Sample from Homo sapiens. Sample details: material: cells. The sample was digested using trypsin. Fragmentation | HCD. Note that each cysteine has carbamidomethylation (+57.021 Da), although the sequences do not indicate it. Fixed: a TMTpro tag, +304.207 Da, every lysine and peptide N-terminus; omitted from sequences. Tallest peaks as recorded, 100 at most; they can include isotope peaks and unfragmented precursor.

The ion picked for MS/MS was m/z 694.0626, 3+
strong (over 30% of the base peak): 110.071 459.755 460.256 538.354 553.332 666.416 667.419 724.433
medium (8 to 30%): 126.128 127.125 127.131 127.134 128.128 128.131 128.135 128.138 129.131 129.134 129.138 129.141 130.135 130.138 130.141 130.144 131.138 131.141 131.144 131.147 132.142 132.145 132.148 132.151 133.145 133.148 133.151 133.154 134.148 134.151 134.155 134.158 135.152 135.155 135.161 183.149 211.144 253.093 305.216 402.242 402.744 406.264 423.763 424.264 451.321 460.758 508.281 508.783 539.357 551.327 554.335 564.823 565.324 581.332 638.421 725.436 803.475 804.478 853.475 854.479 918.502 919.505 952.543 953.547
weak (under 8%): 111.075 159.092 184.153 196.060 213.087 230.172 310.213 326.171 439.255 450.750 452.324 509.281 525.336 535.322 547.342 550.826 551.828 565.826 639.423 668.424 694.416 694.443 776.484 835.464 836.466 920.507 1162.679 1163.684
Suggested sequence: TFLHDPLVEWSK, probability 99%
PTMs: only the fixed ones
Elemental formula: C86[13C]14H152N18[15N]4O25
Calculated mass: 2079.1650 Da
Precursor error: +0.5 ppm
Matched intensity: 93%
Protein match: Serine/threonine-protein kinase ATR (ATR, Q13535)
Species: Homo sapiens
Measured neutral mass: 2079.166 Da
Fragment assignments: [(110.07, "immonium H"), (111.08, "immonium H isotope"), (126.13, "reporter"), (127.13, "reporter"), (127.13, "reporter"), (127.13, "reporter"), (128.13, "reporter"), (128.13, "reporter"), (128.14, "reporter"), (128.14, "reporter"), (129.13, "reporter"), (129.13, "reporter"), (129.14, "reporter"), (129.14, "reporter"), (130.14, "reporter"), (130.14, "reporter"), (130.14, "reporter"), (130.14, "reporter"), (131.14, "reporter"), (131.14, "reporter"), (131.14, "reporter"), (131.15, "reporter"), (132.14, "reporter"), (132.15, "reporter"), (132.15, "reporter"), (132.15, "reporter"), (133.15, "reporter"), (133.15, "reporter"), (133.15, "reporter"), (133.15, "reporter"), (134.15, "reporter"), (134.15, "reporter"), (134.16, "reporter"), (134.16, "reporter"), (135.15, "reporter"), (135.16, "reporter"), (135.16, "reporter"), (159.09, "immonium W"), (183.15, "internal-PL-CO"), (184.15, "internal-PL-CO isotope"), (211.14, "internal-PL"), (213.09, "internal-DP"), (253.09, "internal-HD"), (305.22, "intact tag"), (310.21, "internal-PLV"), (326.17, "internal-DPL"), (402.24, "b4^2+"), (402.74, "b4^2+ isotope"), (406.26, "b1"), (439.26, "internal-PLVE"), (450.75, "b5-H2O^2+"), (451.32, "y1"), (452.32, "y1 isotope"), (459.76, "b5^2+"), (460.26, "b5^2+ isotope"), (460.76, "b5^2+ 2nd isotope"), (508.28, "b6^2+"), (525.34, "a2"), (535.32, "b2-H2O"), (538.35, "y2"), (539.36, "y2 isotope"), (553.33, "b2"), (554.34, "b2 isotope"), (564.82, "b7^2+"), (565.32, "b7^2+ isotope"), (565.83, "b7^2+ 2nd isotope"), (638.42, "a3"), (639.42, "a3 isotope"), (666.42, "b3"), (667.42, "b3 isotope"), (668.42, "b3 2nd isotope"), (724.43, "y3"), (725.44, "y3 isotope"), (803.48, "b4"), (804.48, "b4 isotope"), (835.46, "y4-H2O"), (836.47, "y4-H2O isotope"), (853.48, "y4"), (854.48, "y4 isotope"), (918.50, "b5"), (919.51, "b5 isotope"), (920.51, "b5 2nd isotope"), (952.54, "y5"), (953.55, "y5 isotope"), (1162.68, "y7"), (1163.68, "y7 isotope")]